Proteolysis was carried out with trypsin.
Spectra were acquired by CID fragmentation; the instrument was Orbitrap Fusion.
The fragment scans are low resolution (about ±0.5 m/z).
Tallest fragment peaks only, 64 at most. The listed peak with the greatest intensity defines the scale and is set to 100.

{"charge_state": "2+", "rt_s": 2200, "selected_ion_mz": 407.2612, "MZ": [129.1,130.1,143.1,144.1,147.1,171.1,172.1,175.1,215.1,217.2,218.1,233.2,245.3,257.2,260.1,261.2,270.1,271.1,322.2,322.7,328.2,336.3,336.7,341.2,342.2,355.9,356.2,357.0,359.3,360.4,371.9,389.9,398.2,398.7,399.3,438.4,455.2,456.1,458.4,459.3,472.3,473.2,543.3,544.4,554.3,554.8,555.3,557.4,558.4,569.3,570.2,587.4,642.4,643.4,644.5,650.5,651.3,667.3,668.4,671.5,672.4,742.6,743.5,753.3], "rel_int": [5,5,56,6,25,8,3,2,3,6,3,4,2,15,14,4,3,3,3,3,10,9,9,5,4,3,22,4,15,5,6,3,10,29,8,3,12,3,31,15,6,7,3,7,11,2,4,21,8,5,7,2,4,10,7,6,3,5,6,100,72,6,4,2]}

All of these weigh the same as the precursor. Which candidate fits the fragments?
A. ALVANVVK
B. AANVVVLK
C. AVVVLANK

(B)
Match counts for b and y ions: 5 for A, 15 for B and 10 for C.

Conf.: confident, 99%
Peak labels:
| m/z | ion |
|---|---|
| 129.1 | y_1-18 |
| 130.1 | y_1-17 |
| 143.1 | b_2 |
| 147.1 | y_1 |
| 257.2 | b_3 |
| 260.1 | y_2 |
| 328.2 | a_4 |
| 336.3 | y_6^2 |
| 356.2 | b_4 |
| 357.0 | b_4 13C |
| 359.3 | y_3 |
| 360.4 | y_3 13C |
| 398.2 | precursor-18^2 |
| 438.4 | b_5-17 |
| 455.2 | b_5 |
| 456.1 | b_5 13C |
| 458.4 | y_4 |
| 554.3 | b_6 |
| 557.4 | y_5 |
| 558.4 | y_5 13C |
| 650.5 | b_7-17 |
| 651.3 | b_7-17 13C |
| 671.5 | y_6 |
| 742.6 | y_7 |